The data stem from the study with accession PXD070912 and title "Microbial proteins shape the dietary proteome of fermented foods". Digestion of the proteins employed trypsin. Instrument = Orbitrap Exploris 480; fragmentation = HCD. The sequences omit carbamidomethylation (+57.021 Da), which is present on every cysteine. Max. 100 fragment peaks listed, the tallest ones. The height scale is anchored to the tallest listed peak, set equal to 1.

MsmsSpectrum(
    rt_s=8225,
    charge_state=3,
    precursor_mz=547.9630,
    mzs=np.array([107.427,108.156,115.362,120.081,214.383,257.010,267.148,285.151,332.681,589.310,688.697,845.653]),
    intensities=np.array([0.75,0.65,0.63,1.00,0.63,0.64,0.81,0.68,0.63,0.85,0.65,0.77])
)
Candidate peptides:
* TDLAPAIGADLAVMQR (confidence 0.60)
Observed mass: 1640.867 Da
Peaks accounted for: 267.148 y4 2+